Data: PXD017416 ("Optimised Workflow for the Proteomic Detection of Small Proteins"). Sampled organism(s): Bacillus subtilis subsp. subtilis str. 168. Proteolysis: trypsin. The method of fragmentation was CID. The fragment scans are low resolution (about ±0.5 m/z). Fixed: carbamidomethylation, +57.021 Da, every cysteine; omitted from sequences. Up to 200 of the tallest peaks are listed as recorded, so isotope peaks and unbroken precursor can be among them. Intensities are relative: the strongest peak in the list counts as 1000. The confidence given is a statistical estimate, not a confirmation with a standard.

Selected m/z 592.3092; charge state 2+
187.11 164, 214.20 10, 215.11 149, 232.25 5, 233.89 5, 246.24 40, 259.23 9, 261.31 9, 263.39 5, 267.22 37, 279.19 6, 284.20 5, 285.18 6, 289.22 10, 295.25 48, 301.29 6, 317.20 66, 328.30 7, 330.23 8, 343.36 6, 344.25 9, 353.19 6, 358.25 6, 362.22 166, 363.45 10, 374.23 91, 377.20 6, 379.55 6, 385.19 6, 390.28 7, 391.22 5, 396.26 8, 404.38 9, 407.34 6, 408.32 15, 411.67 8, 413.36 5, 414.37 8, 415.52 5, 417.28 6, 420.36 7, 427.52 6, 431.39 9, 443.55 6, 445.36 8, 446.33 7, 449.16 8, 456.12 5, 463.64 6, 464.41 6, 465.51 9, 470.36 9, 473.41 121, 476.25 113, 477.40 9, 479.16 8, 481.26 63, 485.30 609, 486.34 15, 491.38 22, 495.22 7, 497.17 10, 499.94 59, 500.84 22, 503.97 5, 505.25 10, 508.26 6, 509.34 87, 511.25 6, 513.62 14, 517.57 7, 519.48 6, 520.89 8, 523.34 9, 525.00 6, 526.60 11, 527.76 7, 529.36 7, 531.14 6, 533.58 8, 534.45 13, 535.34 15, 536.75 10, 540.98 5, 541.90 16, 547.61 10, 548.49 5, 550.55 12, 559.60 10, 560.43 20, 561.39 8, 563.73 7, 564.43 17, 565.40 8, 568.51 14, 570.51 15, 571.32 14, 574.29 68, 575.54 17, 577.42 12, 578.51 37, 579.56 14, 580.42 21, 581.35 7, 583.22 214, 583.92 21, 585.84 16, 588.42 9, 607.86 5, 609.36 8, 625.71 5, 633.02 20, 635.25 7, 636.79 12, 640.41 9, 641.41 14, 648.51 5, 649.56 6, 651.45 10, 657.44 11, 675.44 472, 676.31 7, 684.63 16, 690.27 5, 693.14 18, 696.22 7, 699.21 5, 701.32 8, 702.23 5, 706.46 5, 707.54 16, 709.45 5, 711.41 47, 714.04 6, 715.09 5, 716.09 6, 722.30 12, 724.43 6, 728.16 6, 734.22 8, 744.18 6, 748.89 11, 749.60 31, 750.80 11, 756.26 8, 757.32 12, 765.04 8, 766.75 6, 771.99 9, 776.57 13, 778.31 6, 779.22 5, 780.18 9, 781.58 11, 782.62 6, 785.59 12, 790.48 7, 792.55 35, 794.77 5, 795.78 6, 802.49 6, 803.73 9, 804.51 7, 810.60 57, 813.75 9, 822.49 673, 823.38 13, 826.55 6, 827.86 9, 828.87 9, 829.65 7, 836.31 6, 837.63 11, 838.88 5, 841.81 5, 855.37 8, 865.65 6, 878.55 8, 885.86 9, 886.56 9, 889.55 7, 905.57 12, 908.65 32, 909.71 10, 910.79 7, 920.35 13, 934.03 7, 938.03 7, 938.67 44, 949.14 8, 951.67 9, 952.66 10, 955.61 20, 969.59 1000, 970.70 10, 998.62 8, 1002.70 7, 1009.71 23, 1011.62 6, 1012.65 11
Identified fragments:
246.24,y_2
374.23,y_3
473.41,y_4
675.44,y_6
822.49,y_7
969.59,y_8
485.30,y_8^2
215.11,b_2
362.22,b_3
509.34,b_4
711.41,b_6
810.60,b_7
938.67,b_8
1009.71,b_9
476.25,y_8-H2O^2
491.38,b_4-H2O
578.51,b_5-H2O
792.55,b_7-H2O
187.11,a_2
583.22,p-H2O^2
579.56,b_5-H2O iso1
676.31,y_6 iso1
823.38,y_7 iso1
970.70,y_8 iso1
Best candidate: TLFFSDVQAR (0.99)
Mods: none
Explained intensity: 69%
Order not fixed by the main ion series: T1-L2, S5-D6